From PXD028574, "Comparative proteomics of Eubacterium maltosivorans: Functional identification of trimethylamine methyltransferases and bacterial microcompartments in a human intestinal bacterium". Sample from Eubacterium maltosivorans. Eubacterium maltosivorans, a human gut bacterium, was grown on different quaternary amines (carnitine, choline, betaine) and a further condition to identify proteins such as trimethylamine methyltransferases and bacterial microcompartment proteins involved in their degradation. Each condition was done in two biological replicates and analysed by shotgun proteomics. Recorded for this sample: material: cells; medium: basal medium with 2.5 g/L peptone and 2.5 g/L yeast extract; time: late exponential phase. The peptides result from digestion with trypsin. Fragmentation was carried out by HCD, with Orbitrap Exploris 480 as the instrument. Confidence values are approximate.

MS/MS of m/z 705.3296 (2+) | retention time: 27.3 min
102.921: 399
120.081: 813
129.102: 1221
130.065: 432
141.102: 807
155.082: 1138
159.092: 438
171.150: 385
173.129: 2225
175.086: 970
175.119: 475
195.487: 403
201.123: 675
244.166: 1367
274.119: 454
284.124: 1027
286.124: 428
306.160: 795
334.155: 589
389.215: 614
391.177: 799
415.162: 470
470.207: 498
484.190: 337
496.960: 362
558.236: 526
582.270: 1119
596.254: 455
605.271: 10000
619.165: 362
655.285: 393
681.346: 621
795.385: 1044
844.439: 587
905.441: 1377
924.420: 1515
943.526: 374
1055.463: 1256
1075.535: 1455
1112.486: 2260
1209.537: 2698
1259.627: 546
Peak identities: imm F 120.08, internal PG 155.08, a2 173.13, y1 175.12, b2 201.12, internal PGM 286.12, y2 306.16, internal PGME 415.16, y4 582.27, y10++ 605.27, y6 795.39, y7 924.42, y8 1055.46, y9 1112.49, y10 1209.54
Proposed sequence: TVPGMENVEFMR
Conf.: confident
Calculated monoisotopic mass: 1408.6479 Da
Mass error: -2.3 ppm
Matched intensity: 60%
Cleavages seen: 8 of 11
Protein match: tRNA uridine 5-carboxymethylaminomethyl modification enzyme MnmG (mnmG, A0A4P9CBN3)
Observed mass: 1408.645 Da
Stretches of unproven order: T1-V2, N7-V8, E9-F10